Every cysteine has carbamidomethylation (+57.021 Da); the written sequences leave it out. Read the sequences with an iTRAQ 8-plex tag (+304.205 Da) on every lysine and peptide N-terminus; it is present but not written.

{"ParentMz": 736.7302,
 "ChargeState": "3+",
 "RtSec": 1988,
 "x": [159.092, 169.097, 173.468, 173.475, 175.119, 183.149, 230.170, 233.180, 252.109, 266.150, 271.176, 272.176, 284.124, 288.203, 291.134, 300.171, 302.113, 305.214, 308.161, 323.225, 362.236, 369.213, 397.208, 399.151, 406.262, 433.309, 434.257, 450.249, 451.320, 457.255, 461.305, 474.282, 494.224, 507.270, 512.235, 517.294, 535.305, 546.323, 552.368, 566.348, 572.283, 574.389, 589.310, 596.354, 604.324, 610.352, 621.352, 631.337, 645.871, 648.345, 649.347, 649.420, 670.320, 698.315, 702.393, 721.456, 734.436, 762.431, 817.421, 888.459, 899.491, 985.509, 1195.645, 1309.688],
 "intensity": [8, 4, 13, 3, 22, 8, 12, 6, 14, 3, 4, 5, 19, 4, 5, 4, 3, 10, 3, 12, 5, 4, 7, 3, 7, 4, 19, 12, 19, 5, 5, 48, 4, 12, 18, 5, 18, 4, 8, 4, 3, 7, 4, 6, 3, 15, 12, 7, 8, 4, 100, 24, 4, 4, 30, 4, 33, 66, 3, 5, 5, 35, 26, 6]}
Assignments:
ion	m/z
y1 +R	175.12
y2 +I	288.20
y3 +W	474.28
y4 +D	589.31
y5 +L	702.39
y6 +D	817.42
y7 +A	888.46
y8 +P	985.51
y10 +PL	1195.65
y11 +N	1309.69
b1 +E	434.26
b2 +T	535.31
b3 +N	649.35
b4 +I	762.43
b5 +H	899.49
b5++	450.25
b6++ +N	507.27
y2-NH3	271.18
y3-NH3	457.26
y4-NH3	572.28
b2-H2O	517.29
b3-H2O	631.34
a1	406.26
a3	621.35
a4	734.44
int(PA)	169.10
int(HN)	252.11
int(WI-CO)	272.18
int(PAD)	284.12
int(WI)	300.17
int(DW)	302.11
int(LPAD)	397.21
int(PADLD)	512.24
int(PADLDW)	698.32
Imm-W	159.09
cleaved tag	305.21
Putative peptide: ETNIHNPLPADLDWIR
Conf.: almost certain
Mods: only the fixed ones
Elemental formula: C92[13C]7H154N27[15N]O29
Calculated mass: 2207.1642 Da
Error: +2.1 ppm
Share of listed intensity explained: 74%
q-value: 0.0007
Taxon: Saccharomyces cerevisiae
Precursor neutral mass: 2207.169 Da

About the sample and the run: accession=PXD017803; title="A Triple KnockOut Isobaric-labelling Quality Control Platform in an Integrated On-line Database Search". Material from Saccharomyces cerevisiae was analysed. Yeast digests labelled with TMTpro following the SL-TMT protocol; analysed on Orbitrap Fusion/Fusion Lumos by real-time search SPS-MS3 or high-resolution MS2. Proteolysis: trypsin. Dissociation method: HCD.